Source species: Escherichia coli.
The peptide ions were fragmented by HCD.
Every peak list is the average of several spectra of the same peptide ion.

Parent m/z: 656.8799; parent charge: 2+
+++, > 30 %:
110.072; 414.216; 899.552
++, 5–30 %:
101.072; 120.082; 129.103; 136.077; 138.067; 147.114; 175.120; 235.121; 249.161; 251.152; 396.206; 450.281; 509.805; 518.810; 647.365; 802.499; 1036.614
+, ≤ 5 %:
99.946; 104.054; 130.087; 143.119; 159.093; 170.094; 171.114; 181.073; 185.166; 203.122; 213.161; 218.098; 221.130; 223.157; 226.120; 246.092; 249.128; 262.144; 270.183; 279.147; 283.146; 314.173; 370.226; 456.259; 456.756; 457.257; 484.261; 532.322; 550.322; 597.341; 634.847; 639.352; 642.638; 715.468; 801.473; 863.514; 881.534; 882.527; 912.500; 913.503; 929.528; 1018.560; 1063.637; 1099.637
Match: YLHPSWLLKR
Confidence in the match: almost certain, 99%
Intensity explained: 71%
Annotation:
175.120 → y1+
715.468 → y5+
802.499 → y6+
899.552 → y7+
450.281 → y7++
1036.614 → y8+
518.810 → y8++
414.216 → b3+
881.534 → y7-H2O+
882.527 → y7-NH3+
509.805 → y8-H2O++
396.206 → b3-H2O+
249.161 → a2+
223.157 → int. LH-CO
235.121 → int. HP
251.152 → int. LH
484.261 → int. PSWL
597.341 → int. PSWLL
110.072 → immonium H
136.077 → immonium Y
159.093 → immonium W